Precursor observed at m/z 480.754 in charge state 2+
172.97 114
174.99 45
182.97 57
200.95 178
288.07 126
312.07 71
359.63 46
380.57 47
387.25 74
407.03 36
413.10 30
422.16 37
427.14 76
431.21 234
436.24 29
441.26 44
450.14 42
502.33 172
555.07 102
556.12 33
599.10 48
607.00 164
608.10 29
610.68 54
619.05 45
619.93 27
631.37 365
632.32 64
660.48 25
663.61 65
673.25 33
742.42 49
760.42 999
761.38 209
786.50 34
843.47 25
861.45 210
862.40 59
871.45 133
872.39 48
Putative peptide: VTEEDVIR 0.99
Mods: none
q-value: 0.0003
Neutral mass: 959.493 Da
Order taken from the database: none
Fragment assignments:
- y1, 174.99
- y2, 288.07
- y3, 387.25
- y4, 502.33
- y5, 631.37
- y6, 760.42
- y7, 861.45
- b2, 200.95
- b6, 673.25
- b7, 786.50
- y6-18, 742.42
- y7-18, 843.47
- b3-18, 312.07
- b4-18, 441.26
- y7^2 or a4, 431.21
- y5 M+1, 632.32
- y6 M+1, 761.38
- y7 M+1, 862.40

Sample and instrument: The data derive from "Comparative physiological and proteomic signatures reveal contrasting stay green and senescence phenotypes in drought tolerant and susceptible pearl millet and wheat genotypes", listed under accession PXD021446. Species listed for the study: Triticum aestivum and [Pennisetum] glaucum subsp. monodii. Recorded for this sample: extract: total protein, SDS-PAGE pre-fractionated, in-gel tryptic digest. Digestion of the proteins employed trypsin. Instrument and fragmentation method: LTQ Orbitrap Elite, CID. The fragment scans are low resolution (about ±0.5 m/z).